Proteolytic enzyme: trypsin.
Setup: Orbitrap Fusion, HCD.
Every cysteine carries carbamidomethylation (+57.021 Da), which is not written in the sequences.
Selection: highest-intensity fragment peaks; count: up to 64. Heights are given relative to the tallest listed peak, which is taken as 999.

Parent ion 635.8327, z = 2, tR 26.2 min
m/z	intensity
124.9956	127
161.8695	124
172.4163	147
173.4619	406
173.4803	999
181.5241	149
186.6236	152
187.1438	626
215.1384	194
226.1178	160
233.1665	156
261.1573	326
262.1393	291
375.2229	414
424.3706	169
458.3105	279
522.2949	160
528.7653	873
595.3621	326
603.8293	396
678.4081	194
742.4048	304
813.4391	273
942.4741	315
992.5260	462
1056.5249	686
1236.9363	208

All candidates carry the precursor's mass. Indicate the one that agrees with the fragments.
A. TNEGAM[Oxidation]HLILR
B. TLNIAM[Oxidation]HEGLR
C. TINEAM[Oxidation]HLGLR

C, i.e. TINEAM[Oxidation]HLGLR. Totals of matched b and y ions: 0 for A, 4 for B and 8 for C.

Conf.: high
Explained peaks: y9++ at 528.7653 | y9 at 1056.5249 | a2 at 187.1438 | y9-CH4SO at 992.5260 | p-CH4SO++ at 603.8293 | y5 at 595.3621 | y8 at 942.4741 | y6 at 742.4048 | y4 at 458.3105 | y7 at 813.4391 | y6-CH4SO at 678.4081 | b2 at 215.1384